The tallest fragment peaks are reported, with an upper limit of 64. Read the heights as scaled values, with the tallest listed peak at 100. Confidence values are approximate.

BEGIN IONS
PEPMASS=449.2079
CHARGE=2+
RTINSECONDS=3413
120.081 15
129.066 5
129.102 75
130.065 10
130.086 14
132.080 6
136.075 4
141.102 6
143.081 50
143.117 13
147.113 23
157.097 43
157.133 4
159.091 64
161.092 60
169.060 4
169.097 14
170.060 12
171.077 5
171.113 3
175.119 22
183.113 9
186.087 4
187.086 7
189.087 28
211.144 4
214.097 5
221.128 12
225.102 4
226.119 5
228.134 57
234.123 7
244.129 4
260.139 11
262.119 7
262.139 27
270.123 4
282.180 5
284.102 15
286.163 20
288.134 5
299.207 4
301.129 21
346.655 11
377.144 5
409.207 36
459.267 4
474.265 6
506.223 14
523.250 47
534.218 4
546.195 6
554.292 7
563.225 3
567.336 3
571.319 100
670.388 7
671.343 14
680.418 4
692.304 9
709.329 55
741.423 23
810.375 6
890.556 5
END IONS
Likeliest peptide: STWNFDK
Match probability: 0.99
Alternatives: -
Mods: none | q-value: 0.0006 | Protein: WW domain-containing protein (AXG93_3105s1270, A0A176WJK8) | Protein positions: 872-878 | Organism: Marchantia polymorpha | Neutral mass: 896.401 Da | Peptide ends: one end was not made by the enzyme | Residues the ladder does not order: none
Assignments: {"129.102": "y1-H2O", "159.091": "Imm-W", "161.092": "a2", "709.329": "y5", "523.250": "y4", "409.207": "y3", "189.087": "b2", "262.139": "y2", "147.113": "y1", "120.081": "Imm-F", "506.223": "y4-NH3", "130.086": "y1-NH3", "346.655": "y5-NH3^2+", "692.304": "y5-NH3", "810.375": "y6", "171.077": "b2-H2O", "377.144": "int NFD", "244.129": "y2-H2O", "563.225": "int WNFD"}

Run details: The sample derives from Marchantia polymorpha. Proteolytic enzyme: trypsin. The fragmentation method was HCD, and the measurements were made on Orbitrap Exploris 480.